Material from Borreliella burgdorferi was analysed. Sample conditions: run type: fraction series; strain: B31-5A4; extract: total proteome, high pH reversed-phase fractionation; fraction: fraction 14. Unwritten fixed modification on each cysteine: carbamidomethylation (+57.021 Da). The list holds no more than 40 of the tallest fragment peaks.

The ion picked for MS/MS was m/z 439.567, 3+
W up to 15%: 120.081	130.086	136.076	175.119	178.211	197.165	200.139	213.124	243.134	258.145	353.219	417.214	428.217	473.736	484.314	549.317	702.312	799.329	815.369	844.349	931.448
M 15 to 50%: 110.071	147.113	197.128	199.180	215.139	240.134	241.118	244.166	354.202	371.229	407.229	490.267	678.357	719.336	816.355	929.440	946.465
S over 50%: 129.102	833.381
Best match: KEINVWGVEN(+0.98)K (prob. 90%) / KEIN(+0.98)VWGVENK (prob. 10%)
The peaks do not settle the modification site.
Modifications: deamidation on N10
Molecular formula: C59H93N15O19
Calculated mass: 1315.6772 Da
Matched intensity: 39%
Cleavages seen: 3 of 10
Order taken from the database: K1-E2, N4-N10
Ions assigned (top candidate):
129.102: y1-H2O
130.086: y1-NH3
147.113: y1
240.134: b2-H2O
241.118: b2-NH3
258.145: b2
353.219: b3-H2O
354.202: b3-NH3
371.229: b3
473.736: y8(2+)
929.440: y8-NH3
946.465: y8